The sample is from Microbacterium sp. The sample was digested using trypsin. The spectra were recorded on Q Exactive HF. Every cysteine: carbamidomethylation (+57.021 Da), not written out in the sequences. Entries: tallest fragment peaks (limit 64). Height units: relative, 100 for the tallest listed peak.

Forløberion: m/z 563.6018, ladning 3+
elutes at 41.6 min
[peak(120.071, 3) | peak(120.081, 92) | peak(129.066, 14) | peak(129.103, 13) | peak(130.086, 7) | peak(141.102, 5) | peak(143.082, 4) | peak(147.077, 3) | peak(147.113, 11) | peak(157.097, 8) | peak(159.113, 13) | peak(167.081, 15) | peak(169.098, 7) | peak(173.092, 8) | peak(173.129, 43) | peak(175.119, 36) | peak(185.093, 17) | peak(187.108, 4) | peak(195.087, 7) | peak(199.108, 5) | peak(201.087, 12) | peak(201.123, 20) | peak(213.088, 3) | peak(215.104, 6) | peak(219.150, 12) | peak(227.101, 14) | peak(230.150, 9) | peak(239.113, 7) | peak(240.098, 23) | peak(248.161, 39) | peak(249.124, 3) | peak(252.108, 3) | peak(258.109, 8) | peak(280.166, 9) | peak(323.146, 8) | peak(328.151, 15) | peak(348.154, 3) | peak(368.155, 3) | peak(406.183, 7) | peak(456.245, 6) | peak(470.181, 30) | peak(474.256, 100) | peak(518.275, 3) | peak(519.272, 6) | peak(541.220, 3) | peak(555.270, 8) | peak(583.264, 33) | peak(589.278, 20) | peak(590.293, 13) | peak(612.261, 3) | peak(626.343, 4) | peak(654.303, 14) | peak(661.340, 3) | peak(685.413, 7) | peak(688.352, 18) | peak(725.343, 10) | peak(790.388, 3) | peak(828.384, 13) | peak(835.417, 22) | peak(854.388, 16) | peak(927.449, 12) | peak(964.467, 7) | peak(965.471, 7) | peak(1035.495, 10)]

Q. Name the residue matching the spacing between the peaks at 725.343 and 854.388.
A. The gap comes to 129.045. The residue that fits is glutamate (E), residue mass 129.043.

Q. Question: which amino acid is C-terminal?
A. K (lysine).

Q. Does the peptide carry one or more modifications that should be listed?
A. Yes. On the peptide: oxidation on M5.

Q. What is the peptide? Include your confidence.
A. GHGAM(ox)IAAEFVDPETK
P(correct): 0.99
Lower-ranked matches: none found

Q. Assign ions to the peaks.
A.
147.113	y1
248.161	y2
474.256	y4
589.278	y5
688.352	y6
835.417	y7
964.467	y8
1035.495	y9
195.087	b2
252.108	b3
323.146	b4
470.181	b5
583.264	b6
654.303	b7
725.343	b8
854.388	b9
129.103	y1-H2O
130.086	y1-NH3
230.150	y2-H2O
456.245	y4-H2O
406.183	b5-CH4SO
661.340	b8-CH4SO
790.388	b9-CH4SO
555.270	a6
129.066	GA internal
143.082	AA internal
173.092	AE-CO internal
185.093	DP-CO internal
187.108	VD-CO internal
199.108	PE-CO internal
201.087	AE internal
213.088	DP internal
215.104	VD internal
227.101	PE internal
328.151	PET internal
348.154	AEF internal
120.081	imm F
965.471	y8 13C

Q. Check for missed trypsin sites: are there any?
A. Count: 0.

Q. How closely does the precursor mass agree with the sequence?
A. -2.4 ppm, based on a calculated m/z of 563.6031.

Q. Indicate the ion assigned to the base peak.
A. For m/z 474.256, the assignment is y4: the last 4 residues (PETK), charge 1+.

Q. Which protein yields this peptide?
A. 4-aminobutyrate aminotransferase (gabT, A0A4Y4B4Y3, Microbacterium maritypicum), residues 380 to 395.